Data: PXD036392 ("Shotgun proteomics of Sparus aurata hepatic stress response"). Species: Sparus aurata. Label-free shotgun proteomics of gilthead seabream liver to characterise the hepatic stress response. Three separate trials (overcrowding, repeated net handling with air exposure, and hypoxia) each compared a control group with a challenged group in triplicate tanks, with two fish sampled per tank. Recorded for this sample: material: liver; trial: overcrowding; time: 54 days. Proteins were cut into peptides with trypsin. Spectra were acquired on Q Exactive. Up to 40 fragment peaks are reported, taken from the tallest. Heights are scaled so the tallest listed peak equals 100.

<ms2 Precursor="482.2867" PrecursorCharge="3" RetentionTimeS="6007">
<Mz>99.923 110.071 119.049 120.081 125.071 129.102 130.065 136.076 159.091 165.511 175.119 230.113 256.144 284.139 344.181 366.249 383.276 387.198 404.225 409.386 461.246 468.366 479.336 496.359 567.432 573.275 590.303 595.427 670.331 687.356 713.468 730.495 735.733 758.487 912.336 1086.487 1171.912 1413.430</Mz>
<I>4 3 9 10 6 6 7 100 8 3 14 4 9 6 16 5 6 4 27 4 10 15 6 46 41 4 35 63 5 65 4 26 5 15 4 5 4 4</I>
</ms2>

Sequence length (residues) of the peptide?
A total of 11 residues.

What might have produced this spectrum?
RLLIVYPWTQR (confidence 0.99)

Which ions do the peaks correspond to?
y1 at 175.119, y3 at 404.225, y4 at 590.303, y5 at 687.356, y5^2 at 344.181, b3 at 383.276, b4 at 496.359, b5 at 595.427, b6 at 758.487, y3-17 at 387.198, y4-17 at 573.275, y5-17 at 670.331, b3-17 at 366.249, b4-17 at 479.336, a4 at 468.366, a5 at 567.432, a6 at 730.495, internal TQ at 230.113, internal PW-28 at 256.144, internal PW at 284.139, immonium Y at 136.076, immonium W at 159.091